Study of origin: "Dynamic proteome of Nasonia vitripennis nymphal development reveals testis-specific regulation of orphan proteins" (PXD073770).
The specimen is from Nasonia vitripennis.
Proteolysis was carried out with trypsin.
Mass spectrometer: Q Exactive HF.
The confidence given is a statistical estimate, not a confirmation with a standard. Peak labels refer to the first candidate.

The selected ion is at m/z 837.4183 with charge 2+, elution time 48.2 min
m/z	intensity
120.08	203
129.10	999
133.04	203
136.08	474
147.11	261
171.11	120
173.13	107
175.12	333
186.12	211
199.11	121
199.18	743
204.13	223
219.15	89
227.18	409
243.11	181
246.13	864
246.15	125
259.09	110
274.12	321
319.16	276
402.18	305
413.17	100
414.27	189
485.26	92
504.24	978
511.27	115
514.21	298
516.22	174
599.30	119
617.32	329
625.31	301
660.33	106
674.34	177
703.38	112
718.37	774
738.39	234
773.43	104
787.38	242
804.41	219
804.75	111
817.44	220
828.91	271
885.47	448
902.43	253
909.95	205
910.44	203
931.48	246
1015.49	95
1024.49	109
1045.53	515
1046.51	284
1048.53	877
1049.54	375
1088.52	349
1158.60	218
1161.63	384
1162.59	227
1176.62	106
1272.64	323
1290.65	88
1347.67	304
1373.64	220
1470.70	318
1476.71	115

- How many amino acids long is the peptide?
  15 amino acid residues.

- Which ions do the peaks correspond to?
  y1-H2O 129.10 | y5 504.24 | a2 246.13 | y7 718.37 | y10 1045.53 | y6 617.32 | y12 1272.64 | b2 274.12 | b13 1470.70 | b3 402.18 | y3 319.16 | precursor-NH3++ 828.91 | y1 147.11 | y9 931.48 | y2 204.13 | y8 817.44 | y11 1158.60 | y2-H2O 186.12 | a1 133.04 | b4 516.22 | y6-H2O 599.30

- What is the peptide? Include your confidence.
  C[+57.0215]LQNLNNVTIGQDGK
Match confidence: 99%
Likely co-fragmented peptide: TPEGEIYFINHQAR (2+, m/z 837.92): y1 175.12 | b2 199.11 | y2 246.15 | y4 511.27 | b5 514.21 | y5 625.31 | y6 738.39 | y8 1048.53 | y10 1290.65 | y11 1347.67 | y12 1476.71